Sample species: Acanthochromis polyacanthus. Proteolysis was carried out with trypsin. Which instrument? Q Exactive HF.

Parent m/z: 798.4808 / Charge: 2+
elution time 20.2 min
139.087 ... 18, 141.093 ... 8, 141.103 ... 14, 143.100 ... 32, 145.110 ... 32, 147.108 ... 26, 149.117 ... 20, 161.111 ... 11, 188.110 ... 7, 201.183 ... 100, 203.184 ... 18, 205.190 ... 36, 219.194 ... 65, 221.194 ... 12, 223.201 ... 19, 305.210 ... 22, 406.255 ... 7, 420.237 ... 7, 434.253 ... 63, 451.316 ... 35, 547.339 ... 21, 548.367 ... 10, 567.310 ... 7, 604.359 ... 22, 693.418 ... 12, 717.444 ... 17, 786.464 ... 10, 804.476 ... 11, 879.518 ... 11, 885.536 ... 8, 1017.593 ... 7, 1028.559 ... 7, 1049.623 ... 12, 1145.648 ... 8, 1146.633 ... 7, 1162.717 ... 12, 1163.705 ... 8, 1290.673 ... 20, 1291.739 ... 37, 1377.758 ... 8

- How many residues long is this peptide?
  It contains 9 residues.

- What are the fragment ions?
  451.32: y1 +K(itraq8) | 693.42: y3 +NQ | 879.52: y5 +SV | 1049.62: y7 +GL | 1162.72: y8 +L | 434.25: b1 +(itraq8)-E | 547.34: b2 +L | 604.36: b3 +G | 717.44: b4 +L | 804.48: b5 +S | 1017.59: b7 +VN | 1145.65: b8 +Q | 786.46: b5-H2O | 885.54: b6-H2O | 406.26: a1 | 305.21: intact tag

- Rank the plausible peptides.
  (itraq8)-ELGLSVNQK(itraq8)
Posterior probability: 99%
Other possibilities: none found

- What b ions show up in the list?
  b1, b2, b3, b4, b5, b7 and b8.

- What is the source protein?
  Non-selective voltage-gated ion channel VDAC3 (A0A3Q1F717), residues 96 to 104 (other genes whose proteins hold it: 4).

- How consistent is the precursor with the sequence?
  The mass error is -2.1 ppm, as the calculated m/z is 798.4825.

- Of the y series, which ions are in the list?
  y1, y3, y5, y7 and y8.